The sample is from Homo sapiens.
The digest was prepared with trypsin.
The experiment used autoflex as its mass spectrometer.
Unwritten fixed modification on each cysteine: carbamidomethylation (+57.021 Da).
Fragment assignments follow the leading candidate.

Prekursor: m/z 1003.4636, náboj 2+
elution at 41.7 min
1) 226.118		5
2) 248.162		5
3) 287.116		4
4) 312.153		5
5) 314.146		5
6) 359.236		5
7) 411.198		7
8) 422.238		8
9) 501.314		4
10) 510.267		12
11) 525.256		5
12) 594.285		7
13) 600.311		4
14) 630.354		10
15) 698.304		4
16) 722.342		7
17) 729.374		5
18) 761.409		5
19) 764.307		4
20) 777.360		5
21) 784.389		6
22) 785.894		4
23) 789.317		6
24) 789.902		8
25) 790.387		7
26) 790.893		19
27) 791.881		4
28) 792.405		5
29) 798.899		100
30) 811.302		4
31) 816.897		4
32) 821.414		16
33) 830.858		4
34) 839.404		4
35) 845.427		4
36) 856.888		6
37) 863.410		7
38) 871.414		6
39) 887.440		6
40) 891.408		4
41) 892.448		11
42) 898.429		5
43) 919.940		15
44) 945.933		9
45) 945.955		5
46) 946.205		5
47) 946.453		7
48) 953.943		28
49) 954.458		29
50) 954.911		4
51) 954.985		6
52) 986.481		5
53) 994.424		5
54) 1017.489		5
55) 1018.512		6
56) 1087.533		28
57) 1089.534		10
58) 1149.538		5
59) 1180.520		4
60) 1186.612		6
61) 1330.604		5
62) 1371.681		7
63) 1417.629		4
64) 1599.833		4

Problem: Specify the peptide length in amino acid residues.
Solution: It has 18 residues.

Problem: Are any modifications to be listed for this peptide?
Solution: Yes, namely phosphorylation on S1.

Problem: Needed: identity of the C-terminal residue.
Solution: Arginine (R).

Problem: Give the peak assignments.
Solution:
ion	m/z
y3	359.236
y5	501.314
y6	630.354
y10	1087.533
y11	1186.612
y13	1371.681
y15++	798.899
y16++	863.410
y15-H2O++	789.902
y15-NH3++	790.387
b3-H3PO4	312.153
b6-H3PO4	594.285
b7-H3PO4	722.342
b8-H3PO4	821.414
b9-H3PO4	892.448
b11-H3PO4	1149.538
internal PQ	226.118
internal QGQ	314.146
internal PQGQ	411.198
internal PQGQV	510.267

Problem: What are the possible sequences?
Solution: S[Phospho]LEPQGQVAEQEEAAALR - confident

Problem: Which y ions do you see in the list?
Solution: y3, y5, y6, y10, y11, y13, y15 and y16.

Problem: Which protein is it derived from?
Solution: Protein mono-ADP-ribosyltransferase PARP10 (PARP10, Q53GL7), residues 663 to 680.

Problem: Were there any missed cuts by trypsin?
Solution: Missed sites: 0.